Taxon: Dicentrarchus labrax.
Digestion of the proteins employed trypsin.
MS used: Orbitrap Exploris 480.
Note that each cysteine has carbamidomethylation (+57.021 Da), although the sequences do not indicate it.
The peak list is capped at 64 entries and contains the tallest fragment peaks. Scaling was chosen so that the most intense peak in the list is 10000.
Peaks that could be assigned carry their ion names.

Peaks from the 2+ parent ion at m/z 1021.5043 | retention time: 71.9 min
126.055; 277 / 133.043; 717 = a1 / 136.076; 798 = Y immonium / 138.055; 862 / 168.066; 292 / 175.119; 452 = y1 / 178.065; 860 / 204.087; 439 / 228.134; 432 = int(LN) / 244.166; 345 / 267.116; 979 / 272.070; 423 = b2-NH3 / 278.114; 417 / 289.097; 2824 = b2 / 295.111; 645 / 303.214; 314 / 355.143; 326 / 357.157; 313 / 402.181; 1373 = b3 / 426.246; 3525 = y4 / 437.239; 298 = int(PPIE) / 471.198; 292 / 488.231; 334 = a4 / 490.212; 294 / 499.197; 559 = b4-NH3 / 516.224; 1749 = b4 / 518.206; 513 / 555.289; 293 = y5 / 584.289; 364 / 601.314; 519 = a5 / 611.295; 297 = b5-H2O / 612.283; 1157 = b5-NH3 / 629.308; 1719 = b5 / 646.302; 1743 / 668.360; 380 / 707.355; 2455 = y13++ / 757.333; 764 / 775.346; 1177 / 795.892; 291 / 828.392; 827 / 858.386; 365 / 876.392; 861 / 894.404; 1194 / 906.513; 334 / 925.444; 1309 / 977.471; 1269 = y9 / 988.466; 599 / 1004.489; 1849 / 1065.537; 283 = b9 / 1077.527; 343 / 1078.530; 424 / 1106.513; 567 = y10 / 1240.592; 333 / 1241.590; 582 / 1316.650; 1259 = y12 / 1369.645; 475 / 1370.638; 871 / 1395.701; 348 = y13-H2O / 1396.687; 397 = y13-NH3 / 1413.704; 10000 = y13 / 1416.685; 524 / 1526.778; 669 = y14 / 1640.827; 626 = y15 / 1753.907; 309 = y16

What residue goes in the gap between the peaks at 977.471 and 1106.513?
For a gap of 129.042, the match is glutamate (E), with residue mass 129.043.

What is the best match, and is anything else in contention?
CQLNLPPIEGTTYEPPGR, very strong

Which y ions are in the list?
y1, y4, y5, y9, y10, y12, y13, y14, y15 and y16.